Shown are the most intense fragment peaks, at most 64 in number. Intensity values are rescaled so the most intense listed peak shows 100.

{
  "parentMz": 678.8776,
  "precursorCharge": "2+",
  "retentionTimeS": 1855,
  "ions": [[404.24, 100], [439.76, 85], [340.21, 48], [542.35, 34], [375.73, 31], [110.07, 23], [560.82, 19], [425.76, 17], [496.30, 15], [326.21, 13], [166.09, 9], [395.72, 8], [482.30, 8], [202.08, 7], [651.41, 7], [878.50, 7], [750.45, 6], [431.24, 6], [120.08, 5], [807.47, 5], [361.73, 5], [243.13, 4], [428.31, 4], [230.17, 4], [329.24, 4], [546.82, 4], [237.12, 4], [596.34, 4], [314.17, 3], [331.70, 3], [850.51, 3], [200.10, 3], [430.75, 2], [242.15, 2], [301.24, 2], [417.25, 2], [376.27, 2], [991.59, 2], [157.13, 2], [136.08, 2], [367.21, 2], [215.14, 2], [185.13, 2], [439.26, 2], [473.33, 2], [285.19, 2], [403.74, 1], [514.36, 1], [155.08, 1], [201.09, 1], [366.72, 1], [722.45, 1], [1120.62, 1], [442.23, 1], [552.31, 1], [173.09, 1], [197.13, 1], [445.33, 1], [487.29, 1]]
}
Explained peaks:
- y1+, 166.09
- y2+, 237.12
- b1+, 329.24
- b2+, 428.31
- b3+, 542.35
- b5+, 750.45
- b5++, 375.73
- b6+, 807.47
- b6++, 404.24
- b7+, 878.50
- b7++, 439.76
- b8+, 991.59
- b8++, 496.30
- b9+, 1120.62
- b9++, 560.82
- b10++, 596.34
- b5-H2O++, 366.72
- b5-NH3++, 367.21
- b6-NH3++, 395.72
- b7-H2O++, 430.75
- b7-NH3++, 431.24
- b8-H2O++, 487.29
- b9-NH3++, 552.31
- a1+, 301.24
- a3+, 514.36
- a5+, 722.45
- a7+, 850.51
- int AL-CO, 157.13
- int EA-CO, 173.09
- int AL, 185.13
- int AGA, 200.10
- int EA, 201.09
- int LE-CO, 215.14
- int GAL, 242.15
- int LE, 243.13
- int ALE, 314.17
- immonium H, 110.07
- immonium F, 120.08
- tag ion, 230.17
Call: (tmt)-VVNHAGALEAF, probability 0.99
Chemical formula: C59[13C]4H98N15[15N]O17
Calculated mass: 1355.7400 Da
Intensity explained: 76%
Bonds covered: 9 of 10
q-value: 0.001
Neutral mass: 1355.741 Da
Termini: one end was not made by the enzyme
Order not shown by the fragments: H4-A5

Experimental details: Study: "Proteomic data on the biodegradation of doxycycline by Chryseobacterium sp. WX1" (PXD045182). The sample comes from Chryseobacterium sp. P567. The proteins underwent trypsin digestion. Fragmentation by HCD; spectra measured on Orbitrap Exploris 480.